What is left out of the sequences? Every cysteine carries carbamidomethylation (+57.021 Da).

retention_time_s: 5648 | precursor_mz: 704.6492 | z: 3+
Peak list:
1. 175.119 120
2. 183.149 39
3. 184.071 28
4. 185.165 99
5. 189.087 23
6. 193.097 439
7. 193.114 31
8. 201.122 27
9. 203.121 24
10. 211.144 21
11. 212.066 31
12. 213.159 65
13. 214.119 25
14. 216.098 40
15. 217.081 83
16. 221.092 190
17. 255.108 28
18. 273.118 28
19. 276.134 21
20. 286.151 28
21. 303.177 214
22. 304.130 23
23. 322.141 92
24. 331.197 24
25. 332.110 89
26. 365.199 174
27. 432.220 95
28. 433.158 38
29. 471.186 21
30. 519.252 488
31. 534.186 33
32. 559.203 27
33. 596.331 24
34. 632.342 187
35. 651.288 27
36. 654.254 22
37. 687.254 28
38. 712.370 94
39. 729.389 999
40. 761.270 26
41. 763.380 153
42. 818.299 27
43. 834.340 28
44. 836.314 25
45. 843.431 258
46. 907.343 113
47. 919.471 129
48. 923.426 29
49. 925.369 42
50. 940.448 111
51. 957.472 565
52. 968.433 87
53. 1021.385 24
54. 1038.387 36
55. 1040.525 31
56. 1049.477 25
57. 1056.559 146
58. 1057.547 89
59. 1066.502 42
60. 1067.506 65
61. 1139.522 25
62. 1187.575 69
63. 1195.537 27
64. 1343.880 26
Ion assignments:
175.119,y1
303.177,y2
432.220,y3
519.252,y4
632.342,y5
729.389,y6
365.199,y6²⁺
843.431,y7
957.472,y8
1187.575,y10
221.092,b2
322.141,b3
286.151,y2-NH3
712.370,y6-NH3
940.448,y8-NH3
304.130,b3-H2O
534.186,b5-H2O
907.343,b9-H2O
1038.387,b10-H2O
193.097,a2
183.149,PL-CO internal
189.087,TD-CO internal
201.122,LS internal
211.144,PL internal
214.119,VN internal
216.098,SQ internal
217.081,TD internal
255.108,GSQ-H2O internal
273.118,GSQ internal
332.110,TDD internal
433.158,TDDT internal
Peptide: GYTDDTGSQMVNNPLSEQR (99%)
Mods: none
Precursor error: +1.5 ppm
Explained intensity: 76%
Cleavages seen: 11 of 18
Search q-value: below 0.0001
From protein: Putative outer membrane protein (yiaD, Q6MJK7)
Location: 138-156
Protein's organism: Bdellovibrio bacteriovorus
Precursor neutral mass: 2110.926 Da
Order not fixed by the main ion series: G1-Y2, D4-Q9, M10-V11
Looks chimeric with: VLEM[+15.9949]GVCDSILR [z=2] - b2 213.159, y6 763.380, y8 919.471, y9 1066.502, y10 1195.537

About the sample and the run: Enzymatic digestion was performed using trypsin. Precursors were fragmented using HCD.